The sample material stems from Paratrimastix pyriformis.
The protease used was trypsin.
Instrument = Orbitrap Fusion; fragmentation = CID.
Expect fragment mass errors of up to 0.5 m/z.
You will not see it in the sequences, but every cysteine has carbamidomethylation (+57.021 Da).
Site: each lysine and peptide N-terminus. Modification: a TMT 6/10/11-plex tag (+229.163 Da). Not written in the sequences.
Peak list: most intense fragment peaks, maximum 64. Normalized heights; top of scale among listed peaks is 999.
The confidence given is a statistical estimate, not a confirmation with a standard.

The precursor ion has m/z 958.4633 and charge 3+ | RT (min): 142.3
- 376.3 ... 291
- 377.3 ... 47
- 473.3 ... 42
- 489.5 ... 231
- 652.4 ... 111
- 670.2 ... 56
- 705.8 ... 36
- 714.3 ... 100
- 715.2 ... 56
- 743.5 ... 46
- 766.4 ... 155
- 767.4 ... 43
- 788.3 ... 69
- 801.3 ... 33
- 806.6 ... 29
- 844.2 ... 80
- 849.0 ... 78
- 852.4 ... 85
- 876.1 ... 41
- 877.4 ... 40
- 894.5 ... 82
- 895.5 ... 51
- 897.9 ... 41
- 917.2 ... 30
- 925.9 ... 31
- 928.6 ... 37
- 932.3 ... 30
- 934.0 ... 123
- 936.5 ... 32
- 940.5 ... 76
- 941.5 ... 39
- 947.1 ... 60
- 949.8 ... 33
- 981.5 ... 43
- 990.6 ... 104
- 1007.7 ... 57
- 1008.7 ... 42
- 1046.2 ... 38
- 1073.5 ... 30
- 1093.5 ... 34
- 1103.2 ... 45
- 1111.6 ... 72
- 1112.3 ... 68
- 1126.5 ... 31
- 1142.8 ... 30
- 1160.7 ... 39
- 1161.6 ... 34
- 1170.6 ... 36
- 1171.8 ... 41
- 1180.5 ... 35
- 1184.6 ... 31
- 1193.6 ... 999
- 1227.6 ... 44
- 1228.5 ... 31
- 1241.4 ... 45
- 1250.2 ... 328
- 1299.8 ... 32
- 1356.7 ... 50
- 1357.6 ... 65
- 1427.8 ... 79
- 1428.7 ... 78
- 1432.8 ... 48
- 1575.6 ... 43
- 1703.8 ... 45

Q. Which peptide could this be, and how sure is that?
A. DYCTQDNTEAFEYLQNYIK - 99%

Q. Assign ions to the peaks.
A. [(376.3, "y1"), (377.3, "y1 isotope"), (489.5, "y2"), (652.4, "y3"), (714.3, "b10^2+"), (766.4, "y4"), (767.4, "y4 isotope"), (852.4, "b12^2+"), (894.5, "y5"), (895.5, "y5 isotope"), (934.0, "b13^2+"), (981.5, "b14-18^2+"), (990.6, "b14^2+ or y6-17"), (1007.7, "y6"), (1008.7, "y6 isotope"), (1111.6, "b16^2+"), (1126.5, "b7"), (1227.6, "b8"), (1228.5, "b8 isotope"), (1299.8, "y8"), (1356.7, "b9"), (1427.8, "b10"), (1428.7, "b10 isotope"), (1703.8, "b12")]